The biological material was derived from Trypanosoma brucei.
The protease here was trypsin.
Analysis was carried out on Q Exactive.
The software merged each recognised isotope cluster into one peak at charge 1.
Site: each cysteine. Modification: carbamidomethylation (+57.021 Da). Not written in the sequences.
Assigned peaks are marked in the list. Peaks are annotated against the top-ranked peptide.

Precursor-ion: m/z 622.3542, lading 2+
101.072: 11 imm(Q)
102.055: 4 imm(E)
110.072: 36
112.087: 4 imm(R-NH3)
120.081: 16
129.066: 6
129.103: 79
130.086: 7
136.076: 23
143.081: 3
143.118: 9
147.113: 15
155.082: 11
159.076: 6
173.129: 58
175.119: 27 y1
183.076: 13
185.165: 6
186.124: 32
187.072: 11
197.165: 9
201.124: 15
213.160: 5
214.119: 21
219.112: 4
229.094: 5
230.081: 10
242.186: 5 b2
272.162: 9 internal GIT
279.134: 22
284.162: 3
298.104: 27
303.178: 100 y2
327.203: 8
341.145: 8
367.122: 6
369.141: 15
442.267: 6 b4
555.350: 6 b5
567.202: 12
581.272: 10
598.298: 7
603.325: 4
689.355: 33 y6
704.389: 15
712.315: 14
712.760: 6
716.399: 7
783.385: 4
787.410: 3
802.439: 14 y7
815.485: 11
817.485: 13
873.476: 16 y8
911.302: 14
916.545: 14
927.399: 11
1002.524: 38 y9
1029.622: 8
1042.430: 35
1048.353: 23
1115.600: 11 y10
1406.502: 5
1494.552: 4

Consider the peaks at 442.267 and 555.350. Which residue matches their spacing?
The match is leucine or isoleucine (L/I): gap 113.083, residue mass 113.084.

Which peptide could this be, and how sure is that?
KIEAIGITN[+0.9840]QR
Assignment confidence: 95%
Not ruled out: none in contention

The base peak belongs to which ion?
m/z 303.178 is assigned as y2, that is, the last 2 residues (QR), charge 1+.